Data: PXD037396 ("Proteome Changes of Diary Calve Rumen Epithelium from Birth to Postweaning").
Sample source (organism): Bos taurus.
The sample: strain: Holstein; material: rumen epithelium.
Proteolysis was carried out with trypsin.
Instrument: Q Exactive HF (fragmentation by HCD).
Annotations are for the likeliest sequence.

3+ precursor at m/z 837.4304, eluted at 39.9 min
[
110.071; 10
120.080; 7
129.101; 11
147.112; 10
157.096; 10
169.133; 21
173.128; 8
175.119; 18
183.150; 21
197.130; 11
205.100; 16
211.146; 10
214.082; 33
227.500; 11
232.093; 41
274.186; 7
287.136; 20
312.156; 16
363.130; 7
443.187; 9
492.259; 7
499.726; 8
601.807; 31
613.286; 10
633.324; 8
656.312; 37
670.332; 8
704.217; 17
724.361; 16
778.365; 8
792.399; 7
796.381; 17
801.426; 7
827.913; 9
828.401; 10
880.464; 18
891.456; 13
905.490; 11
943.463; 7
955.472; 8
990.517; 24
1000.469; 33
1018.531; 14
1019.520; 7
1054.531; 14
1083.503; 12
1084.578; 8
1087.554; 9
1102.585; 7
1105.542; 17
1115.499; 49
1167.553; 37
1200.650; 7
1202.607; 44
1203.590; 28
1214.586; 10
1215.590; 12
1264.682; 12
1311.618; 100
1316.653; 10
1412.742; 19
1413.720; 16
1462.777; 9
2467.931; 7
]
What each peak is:
147.112 → y1
613.286 → y5
955.472 → y9
1167.553 → y11
801.426 → b7
1102.585 → b10
129.101 → y1-H2O
796.381 → y15-NH3++
211.146 → b2-NH3
1084.578 → b10-H2O
891.456 → b17-NH3++
Putative IDs:
1. KVEITTETISLQPDSGVVESSYK (90%)
Modifications: none | Molecular formula: C109H180N26O41 | Precursor error: -4.2 ppm | Matched intensity: 13% | Backbone bonds with an ion: 6 of 22 | Protein: GPI-anchor transamidase (PIGK, Q3MHZ7) | Protein's organism: Bos taurus | Observed mass: 2509.269 Da | Stretches of unproven order: K1-E7, T8-S10, L11-Q12, P13-D14, S15-V18, E19-Y22